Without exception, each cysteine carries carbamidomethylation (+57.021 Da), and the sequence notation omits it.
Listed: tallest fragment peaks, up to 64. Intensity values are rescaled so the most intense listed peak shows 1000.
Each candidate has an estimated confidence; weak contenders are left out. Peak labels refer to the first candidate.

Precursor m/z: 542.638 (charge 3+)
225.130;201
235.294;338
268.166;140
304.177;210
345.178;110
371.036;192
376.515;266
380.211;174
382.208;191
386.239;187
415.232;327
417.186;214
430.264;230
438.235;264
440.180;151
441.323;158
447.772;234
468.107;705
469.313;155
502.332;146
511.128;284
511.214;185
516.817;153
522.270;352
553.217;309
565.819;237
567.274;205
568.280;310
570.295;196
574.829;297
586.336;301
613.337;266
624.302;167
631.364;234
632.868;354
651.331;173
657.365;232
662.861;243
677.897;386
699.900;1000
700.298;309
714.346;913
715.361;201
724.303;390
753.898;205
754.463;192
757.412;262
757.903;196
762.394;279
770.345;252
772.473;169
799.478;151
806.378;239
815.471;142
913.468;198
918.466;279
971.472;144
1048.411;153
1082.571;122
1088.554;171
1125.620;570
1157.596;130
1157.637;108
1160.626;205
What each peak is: 438.235 y3 +YQK | 567.274 y4 +E | 714.346 y5 +F | 1157.596 y9 | 469.313 b4 | 799.478 b7 +KN[+0.9840]S | 570.295 y9-H2O++ | 447.772 b8-H2O++
Proposed sequence: INKLKN[+0.9840]SLFEYQK [25%] or something unlisted [75%]
Precursor neutral mass: 1624.892 Da

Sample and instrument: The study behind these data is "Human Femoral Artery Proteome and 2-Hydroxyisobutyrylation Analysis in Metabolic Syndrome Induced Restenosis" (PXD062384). Sampled organism(s): Homo sapiens. The protease here was trypsin. Analysis was carried out on timsTOF Pro. Where isotope peaks gave a fragment's charge, it was converted to its singly charged m/z.